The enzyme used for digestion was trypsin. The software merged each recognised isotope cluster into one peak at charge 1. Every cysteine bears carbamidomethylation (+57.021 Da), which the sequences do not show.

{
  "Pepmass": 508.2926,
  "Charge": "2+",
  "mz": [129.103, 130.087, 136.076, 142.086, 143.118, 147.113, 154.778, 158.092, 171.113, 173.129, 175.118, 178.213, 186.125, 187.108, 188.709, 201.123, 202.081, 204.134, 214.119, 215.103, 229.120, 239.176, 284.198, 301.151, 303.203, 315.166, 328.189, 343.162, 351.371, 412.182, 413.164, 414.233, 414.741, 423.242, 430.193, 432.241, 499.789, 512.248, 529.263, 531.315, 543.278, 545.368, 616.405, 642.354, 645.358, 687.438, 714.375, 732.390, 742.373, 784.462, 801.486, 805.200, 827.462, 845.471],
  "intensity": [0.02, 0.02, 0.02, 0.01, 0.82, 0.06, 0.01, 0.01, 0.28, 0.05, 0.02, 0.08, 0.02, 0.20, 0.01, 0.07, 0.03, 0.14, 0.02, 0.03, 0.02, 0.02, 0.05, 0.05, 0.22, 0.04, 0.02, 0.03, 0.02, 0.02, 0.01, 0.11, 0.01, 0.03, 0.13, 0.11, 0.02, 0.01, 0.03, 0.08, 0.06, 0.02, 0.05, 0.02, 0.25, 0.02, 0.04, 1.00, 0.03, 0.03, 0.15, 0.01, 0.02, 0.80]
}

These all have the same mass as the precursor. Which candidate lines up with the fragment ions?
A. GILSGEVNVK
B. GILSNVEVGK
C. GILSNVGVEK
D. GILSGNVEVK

The answer is B. Series b and y, matched ions: 7 for A, 11 for B, 9 for C and 7 for D.

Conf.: very strong
Fragment matches: 129.103 y_1-H2O, 130.087 y_1-NH3, 143.118 a_2, 147.113 y_1, 171.113 b_2, 173.129 int LS-CO, 186.125 y_2-H2O, 187.108 y_2-NH3, 201.123 int LS, 202.081 int SN, 204.134 y_2, 214.119 int NV, 229.120 int VE, 284.198 b_3, 301.151 int SNV, 303.203 y_3, 315.166 int LSN, 328.189 int VEV, 343.162 int NVE, 414.233 y_4-H2O, 423.242 y_8(2+), 430.193 int SNVE, 432.241 y_4, 531.315 y_5, 645.358 y_6, 714.375 y_7-H2O, 732.390 y_7, 827.462 y_8-H2O, 845.471 y_8